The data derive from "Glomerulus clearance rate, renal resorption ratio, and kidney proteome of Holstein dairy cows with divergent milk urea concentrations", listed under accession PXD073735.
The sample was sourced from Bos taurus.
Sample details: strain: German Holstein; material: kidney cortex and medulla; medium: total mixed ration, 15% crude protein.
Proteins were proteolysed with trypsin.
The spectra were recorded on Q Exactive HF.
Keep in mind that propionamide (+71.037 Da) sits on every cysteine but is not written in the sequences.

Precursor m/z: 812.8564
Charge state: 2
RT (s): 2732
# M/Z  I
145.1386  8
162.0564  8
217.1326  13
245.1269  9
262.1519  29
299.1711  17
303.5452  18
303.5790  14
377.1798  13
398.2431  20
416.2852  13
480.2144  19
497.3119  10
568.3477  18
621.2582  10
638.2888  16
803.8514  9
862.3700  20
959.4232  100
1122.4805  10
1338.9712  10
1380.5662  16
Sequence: FPSGNYPPCVDDSR
Reliability: 90%
PTMs: only the fixed ones | Chemical formula: C70H101N19O24S | Theoretical neutral mass: 1623.6988 Da | Error: -0.3 ppm | Share of listed intensity explained: 59% | Bonds covered: 6 of 13 | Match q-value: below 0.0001 | Neutral mass: 1623.698 Da | Order taken from the database: F1-P2, S3-N5, P8-D11, S13-R14
What each peak is:
262.1519 y2
377.1798 y3
862.3700 y7
959.4232 y8
480.2144 y8^2+
1122.4805 y9
1380.5662 y12
245.1269 b2
217.1326 a2
803.8514 p-18^2+